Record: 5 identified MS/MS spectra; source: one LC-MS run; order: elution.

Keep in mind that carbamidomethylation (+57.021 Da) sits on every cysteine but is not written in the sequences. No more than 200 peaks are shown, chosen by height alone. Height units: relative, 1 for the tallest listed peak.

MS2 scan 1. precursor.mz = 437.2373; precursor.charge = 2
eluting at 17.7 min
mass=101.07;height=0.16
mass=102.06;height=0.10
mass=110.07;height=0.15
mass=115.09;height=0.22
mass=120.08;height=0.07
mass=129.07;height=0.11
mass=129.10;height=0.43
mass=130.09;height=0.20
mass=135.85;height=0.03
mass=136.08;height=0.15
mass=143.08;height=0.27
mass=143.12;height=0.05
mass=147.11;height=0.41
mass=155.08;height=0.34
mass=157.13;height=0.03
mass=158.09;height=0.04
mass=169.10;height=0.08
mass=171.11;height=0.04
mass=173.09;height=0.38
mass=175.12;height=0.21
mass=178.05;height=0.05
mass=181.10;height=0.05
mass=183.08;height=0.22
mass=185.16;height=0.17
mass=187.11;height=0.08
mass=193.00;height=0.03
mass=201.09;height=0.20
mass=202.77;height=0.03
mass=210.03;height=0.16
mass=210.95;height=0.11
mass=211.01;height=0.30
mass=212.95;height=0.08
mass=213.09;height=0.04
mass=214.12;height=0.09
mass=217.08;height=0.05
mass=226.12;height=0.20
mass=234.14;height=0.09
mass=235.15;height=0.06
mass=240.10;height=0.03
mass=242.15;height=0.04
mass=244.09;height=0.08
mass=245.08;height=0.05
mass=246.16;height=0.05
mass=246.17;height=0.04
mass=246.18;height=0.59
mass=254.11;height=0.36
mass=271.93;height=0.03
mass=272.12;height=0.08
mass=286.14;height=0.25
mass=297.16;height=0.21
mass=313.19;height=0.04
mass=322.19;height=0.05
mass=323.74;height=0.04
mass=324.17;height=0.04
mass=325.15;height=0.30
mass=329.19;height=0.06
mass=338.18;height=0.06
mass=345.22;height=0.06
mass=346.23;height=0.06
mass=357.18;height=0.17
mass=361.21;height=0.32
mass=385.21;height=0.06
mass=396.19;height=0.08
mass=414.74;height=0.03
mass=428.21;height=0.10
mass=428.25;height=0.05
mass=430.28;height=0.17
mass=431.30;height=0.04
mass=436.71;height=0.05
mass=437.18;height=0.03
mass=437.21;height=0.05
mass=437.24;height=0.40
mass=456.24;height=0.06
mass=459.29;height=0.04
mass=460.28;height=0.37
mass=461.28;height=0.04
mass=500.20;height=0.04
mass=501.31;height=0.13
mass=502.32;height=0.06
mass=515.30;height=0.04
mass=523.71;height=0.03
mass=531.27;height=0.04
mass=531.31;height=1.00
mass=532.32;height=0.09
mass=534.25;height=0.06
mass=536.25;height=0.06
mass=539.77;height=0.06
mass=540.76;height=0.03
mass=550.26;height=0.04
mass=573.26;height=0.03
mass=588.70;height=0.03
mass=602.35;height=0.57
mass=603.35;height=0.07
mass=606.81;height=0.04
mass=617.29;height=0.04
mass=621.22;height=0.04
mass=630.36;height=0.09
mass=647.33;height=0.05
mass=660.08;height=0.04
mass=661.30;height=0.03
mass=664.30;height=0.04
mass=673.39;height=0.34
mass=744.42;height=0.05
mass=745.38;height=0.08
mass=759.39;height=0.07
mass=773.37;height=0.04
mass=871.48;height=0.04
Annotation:
mz,ion
147.11,y(1) +K
246.18,y(2) +V
361.21,y(3) +D
460.28,y(4) +V
531.31,y(5) +A
602.35,y(6) +A
673.39,y(7) +A
744.42,y(8) +A
201.09,b(2) +EA
272.12,b(3) +A
129.10,y(1)-18
130.09,y(1)-17
183.08,b(2)-18
254.11,b(3)-18
325.15,b(4)-18
396.19,b(5)-18
102.06,a(1)
173.09,a(2)
115.09,internal AA-28
143.08,internal AA
143.12,internal AV-28
171.11,internal AV
214.12,internal AAA
242.15,internal AAV
286.14,internal AVD
313.19,internal AAAV
357.18,internal AAVD
385.21,internal AVDV
461.28,y(4) M+1
532.32,y(5) M+1
603.35,y(6) M+1
Rank 1: EAAAAVDVK (very high, 99%)

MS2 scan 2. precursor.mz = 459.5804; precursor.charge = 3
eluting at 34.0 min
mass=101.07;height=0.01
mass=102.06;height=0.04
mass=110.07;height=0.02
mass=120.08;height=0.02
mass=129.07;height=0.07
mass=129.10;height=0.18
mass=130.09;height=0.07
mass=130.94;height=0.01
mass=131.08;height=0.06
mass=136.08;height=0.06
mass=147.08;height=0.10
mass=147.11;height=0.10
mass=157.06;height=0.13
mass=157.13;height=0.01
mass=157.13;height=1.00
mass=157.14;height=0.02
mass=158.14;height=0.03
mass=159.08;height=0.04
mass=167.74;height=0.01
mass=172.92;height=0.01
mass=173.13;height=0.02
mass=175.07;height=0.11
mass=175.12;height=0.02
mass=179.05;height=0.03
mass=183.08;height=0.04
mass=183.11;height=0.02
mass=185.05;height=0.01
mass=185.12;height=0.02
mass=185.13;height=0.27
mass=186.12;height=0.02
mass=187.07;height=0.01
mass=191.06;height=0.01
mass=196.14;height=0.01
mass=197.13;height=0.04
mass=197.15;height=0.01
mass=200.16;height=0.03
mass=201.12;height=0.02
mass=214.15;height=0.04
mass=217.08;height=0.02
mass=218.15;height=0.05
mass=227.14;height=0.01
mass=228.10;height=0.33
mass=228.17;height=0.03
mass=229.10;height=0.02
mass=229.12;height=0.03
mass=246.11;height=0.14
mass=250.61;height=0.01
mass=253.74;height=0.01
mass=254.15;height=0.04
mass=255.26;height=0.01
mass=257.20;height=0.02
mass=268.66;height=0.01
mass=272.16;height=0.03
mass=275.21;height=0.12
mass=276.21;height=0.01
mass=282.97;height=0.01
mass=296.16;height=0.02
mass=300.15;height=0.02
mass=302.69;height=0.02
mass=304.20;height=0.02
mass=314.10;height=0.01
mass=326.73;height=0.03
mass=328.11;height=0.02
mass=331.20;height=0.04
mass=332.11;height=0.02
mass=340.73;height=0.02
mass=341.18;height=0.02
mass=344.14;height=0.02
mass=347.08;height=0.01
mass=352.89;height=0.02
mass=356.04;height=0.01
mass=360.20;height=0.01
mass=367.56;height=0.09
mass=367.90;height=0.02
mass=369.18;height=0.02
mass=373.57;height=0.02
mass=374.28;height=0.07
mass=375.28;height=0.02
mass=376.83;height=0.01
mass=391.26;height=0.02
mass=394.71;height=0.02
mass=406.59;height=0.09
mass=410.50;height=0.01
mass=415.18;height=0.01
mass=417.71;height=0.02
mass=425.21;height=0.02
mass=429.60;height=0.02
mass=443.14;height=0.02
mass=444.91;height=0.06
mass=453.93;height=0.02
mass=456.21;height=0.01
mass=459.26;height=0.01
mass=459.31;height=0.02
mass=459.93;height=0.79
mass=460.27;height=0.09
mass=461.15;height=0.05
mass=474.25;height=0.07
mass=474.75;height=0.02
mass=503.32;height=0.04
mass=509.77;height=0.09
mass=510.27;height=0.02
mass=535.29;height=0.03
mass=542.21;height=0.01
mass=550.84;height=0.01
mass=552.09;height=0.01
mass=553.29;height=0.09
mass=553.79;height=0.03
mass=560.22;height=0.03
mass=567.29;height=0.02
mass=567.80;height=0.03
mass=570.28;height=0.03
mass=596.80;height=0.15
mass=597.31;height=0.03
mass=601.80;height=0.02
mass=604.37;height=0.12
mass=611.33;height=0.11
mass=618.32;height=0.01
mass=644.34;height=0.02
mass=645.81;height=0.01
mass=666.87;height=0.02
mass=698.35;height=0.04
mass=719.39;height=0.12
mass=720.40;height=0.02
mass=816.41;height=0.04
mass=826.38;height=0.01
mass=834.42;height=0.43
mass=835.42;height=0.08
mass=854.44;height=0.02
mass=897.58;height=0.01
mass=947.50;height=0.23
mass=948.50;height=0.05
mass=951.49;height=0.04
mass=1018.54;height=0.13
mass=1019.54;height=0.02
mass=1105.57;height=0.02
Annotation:
mz,ion
147.11,y(1) +K
275.21,y(2) +K
374.28,y(3) +V
503.32,y(4) +E
604.37,y(5) +T
302.69,y(5)^2
719.39,y(6) +D
360.20,y(6)^2
834.42,y(7) +D
417.71,y(7)^2
947.50,y(8) +L
474.25,y(8)^2
1018.54,y(9) +A
509.77,y(9)^2
1105.57,y(10) +S
553.29,y(10)^2
596.80,y(11)^2 +S
185.13,b(2) +AL
272.16,b(3) +S
129.10,y(1)-18
130.09,y(1)-17
257.20,y(2)-18
816.41,y(7)-18
644.34,y(12)-18^2
254.15,b(3)-18
341.18,b(4)-18
157.13,a(2)
131.08,internal SA-28
147.08,internal SS-28
157.06,internal SS-18
159.08,internal SA
173.13,internal LS-28
175.07,internal SS
183.11,internal LS-18
201.12,internal LS
217.08,internal DT
228.10,internal SSA-18
228.17,internal VK
229.12,internal LD
246.11,internal SSA
300.15,internal ALD
314.10,internal DDT-18
332.11,internal DDT
344.14,internal LDD
415.18,internal ALDD
461.15,internal DDTE
102.06,imm E
158.14,a(2) M+1
229.10,internal SSA-18 M+1
276.21,y(2) M+1
375.28,y(3) M+1
474.75,y(8)^2 M+1
510.27,y(9)^2 M+1
553.79,y(10)^2 M+1
597.31,y(11)^2 M+1
720.40,y(6) M+1
835.42,y(7) M+1
948.50,y(8) M+1
1019.54,y(9) M+1
Rank 1: ALSSALDDTEVKK (very high, 99%)

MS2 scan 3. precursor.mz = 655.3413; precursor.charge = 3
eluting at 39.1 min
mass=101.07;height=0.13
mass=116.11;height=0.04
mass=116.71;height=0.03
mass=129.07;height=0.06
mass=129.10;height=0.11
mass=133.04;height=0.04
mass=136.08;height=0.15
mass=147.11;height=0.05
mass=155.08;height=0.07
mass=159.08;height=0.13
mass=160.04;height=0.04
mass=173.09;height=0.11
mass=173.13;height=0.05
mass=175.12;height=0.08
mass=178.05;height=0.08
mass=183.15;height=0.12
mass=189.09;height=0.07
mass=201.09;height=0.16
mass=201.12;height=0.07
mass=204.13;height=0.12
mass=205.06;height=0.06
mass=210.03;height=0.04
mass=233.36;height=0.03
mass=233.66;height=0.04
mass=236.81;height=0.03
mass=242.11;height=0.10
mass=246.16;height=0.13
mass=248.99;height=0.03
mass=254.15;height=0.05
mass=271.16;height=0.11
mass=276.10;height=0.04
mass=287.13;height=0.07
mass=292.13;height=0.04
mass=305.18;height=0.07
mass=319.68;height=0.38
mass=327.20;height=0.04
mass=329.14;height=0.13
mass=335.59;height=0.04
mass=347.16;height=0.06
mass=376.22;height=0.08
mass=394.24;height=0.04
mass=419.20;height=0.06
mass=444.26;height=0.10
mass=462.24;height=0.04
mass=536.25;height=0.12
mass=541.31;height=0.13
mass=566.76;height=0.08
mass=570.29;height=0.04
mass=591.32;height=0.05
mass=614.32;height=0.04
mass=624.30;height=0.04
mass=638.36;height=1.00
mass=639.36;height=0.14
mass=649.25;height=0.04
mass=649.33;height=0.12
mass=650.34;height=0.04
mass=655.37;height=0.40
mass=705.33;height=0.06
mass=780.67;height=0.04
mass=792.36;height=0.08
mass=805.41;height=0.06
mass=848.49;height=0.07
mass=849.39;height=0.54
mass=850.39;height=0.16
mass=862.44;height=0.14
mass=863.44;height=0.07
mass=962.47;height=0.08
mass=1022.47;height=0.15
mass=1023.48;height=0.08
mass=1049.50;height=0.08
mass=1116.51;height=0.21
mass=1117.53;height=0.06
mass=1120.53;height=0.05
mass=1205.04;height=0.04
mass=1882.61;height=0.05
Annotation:
mz,ion
175.12,y(1) +R
246.16,y(2) +A
444.26,y(4) +PT
541.31,y(5) +P
271.16,y(5)^2
638.36,y(6) +P
319.68,y(6)^2
848.49,y(8) +PL
201.09,b(2) +AE
614.32,b(6)
1116.51,b(12)
173.09,a(2)
649.33,p-18^3
639.36,y(6) M+1
Rank 1: AELGDKEASSAGPLPPPTAR (high, 90%)

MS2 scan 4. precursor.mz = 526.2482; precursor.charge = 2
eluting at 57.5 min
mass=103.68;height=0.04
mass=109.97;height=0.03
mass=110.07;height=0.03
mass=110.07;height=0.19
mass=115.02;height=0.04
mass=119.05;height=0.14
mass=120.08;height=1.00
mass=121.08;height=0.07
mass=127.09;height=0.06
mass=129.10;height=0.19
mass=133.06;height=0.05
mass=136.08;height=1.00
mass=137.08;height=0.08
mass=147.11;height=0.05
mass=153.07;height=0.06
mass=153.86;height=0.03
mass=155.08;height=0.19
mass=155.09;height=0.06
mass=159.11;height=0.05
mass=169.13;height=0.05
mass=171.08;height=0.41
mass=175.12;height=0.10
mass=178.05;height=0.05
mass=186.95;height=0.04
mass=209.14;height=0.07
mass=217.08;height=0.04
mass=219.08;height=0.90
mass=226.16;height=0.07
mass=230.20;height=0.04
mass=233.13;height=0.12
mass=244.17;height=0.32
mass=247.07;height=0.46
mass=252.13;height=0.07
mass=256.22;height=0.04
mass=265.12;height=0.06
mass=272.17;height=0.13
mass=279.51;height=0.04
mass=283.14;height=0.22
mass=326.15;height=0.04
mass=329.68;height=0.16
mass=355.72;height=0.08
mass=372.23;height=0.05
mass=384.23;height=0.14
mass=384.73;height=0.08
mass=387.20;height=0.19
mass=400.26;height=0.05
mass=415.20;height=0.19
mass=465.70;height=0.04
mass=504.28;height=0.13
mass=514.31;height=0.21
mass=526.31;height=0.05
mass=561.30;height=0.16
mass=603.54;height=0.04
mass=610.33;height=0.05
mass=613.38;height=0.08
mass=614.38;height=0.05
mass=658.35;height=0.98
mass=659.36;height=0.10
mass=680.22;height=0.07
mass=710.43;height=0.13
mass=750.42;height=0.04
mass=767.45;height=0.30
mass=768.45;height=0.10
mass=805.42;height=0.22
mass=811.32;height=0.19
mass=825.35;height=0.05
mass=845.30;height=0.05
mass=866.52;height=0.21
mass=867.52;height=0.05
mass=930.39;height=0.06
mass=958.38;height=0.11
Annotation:
mz,ion
147.11,y(1) +K
244.17,y(2) +P
504.28,y(4) +PY
561.30,y(5) +G
658.35,y(6) +P
329.68,y(6)^2
805.42,y(7) +F
247.07,b(2) +DM
129.10,y(1)-18
226.16,y(2)-18
219.08,a(2)
127.09,internal PG-28
155.08,internal PG
252.13,internal PGP
415.20,internal PGPY
120.08,imm F
136.08,imm Y
121.08,imm F M+1
137.08,imm Y M+1
659.36,y(6) M+1
Rank 1: DMFPGPYPK (very high, 99%)

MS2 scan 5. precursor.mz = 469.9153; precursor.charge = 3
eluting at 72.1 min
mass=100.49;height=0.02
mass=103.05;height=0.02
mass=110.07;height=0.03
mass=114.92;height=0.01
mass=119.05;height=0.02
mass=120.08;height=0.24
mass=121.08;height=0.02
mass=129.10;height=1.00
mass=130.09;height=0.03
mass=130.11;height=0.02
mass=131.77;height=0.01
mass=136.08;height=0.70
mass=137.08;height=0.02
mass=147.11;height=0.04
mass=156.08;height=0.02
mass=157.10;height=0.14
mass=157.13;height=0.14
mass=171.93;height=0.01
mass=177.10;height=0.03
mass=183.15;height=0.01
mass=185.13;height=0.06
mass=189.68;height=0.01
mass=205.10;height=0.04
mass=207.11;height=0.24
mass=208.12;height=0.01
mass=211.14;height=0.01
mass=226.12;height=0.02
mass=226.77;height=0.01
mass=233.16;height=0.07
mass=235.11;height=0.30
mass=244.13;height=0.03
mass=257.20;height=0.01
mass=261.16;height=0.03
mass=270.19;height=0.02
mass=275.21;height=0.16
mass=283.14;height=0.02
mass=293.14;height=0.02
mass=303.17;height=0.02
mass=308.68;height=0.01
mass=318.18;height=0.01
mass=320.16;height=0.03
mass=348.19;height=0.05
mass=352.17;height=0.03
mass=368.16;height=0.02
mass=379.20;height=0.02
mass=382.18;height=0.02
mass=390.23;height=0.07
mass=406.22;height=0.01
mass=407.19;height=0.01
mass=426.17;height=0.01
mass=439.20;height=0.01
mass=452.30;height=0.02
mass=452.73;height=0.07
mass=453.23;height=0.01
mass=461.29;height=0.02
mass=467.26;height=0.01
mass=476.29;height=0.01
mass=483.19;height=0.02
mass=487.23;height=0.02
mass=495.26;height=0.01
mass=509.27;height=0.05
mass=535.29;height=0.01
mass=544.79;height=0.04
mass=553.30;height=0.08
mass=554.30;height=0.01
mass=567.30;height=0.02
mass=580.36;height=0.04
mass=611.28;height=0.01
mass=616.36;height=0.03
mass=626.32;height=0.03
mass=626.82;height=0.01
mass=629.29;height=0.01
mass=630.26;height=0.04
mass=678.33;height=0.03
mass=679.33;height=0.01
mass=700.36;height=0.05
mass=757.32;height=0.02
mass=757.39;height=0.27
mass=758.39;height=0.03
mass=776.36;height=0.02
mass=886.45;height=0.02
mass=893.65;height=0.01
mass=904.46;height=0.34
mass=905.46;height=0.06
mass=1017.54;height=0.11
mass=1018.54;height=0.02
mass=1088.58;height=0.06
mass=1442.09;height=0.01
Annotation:
mz,ion
147.11,y(1) +K
275.21,y(2) +K
390.23,y(3) +D
553.30,y(4) +Y
700.36,y(5) +F
757.39,y(6) +G
379.20,y(6)^2
904.46,y(7) +F
452.73,y(7)^2
1017.54,y(8) +I
509.27,y(8)^2
1088.58,y(9) +A
544.79,y(9)^2
626.32,y(10)^2 +Y
157.10,b(2) +GV
320.16,b(3) +Y
130.09,y(1)-17
257.20,y(2)-18
535.29,y(4)-18
886.45,y(7)-18
129.10,a(2)
157.13,internal AI-28
177.10,internal FG-28
185.13,internal AI
205.10,internal FG
207.11,internal YA-28
233.16,internal IF-28
235.11,internal YA
244.13,internal DK
261.16,internal IF
318.18,internal IFG
348.19,internal YAI
352.17,internal FGF
368.16,internal GFY
407.19,internal YDK
426.17,internal FYD
483.19,internal GFYD
495.26,internal YAIF
120.08,imm F
136.08,imm Y
121.08,imm F M+1
130.11,a(2) M+1
137.08,imm Y M+1
208.12,internal YA-28 M+1
453.23,y(7)^2 M+1
554.30,y(4) M+1
626.82,y(10)^2 M+1
758.39,y(6) M+1
905.46,y(7) M+1
1018.54,y(8) M+1
Rank 1: GVYAIFGFYDKK (very high, 99%)

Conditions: The biological material was derived from Sus scrofa domesticus. Native AMPA receptor complexes were purified from pig cerebellar synaptosomes with a GluA4-selective nanobody and analysed by label-free semi-quantitative proteomics to define core subunit and auxiliary subunit (TARP) composition. Triplicate purifications compared digitonin solubilisation, solubilisation with LMNG, and digitonin solubilisation after immunodepletion of GluA2. Conditions of this sample: material: cerebellar synaptosome AMPA receptor complexes; treatment: GluA4 nanobody (Nb74) pull-down. The digesting enzyme was trypsin. MS/MS on Q Exactive Plus, fragmentation by HCD.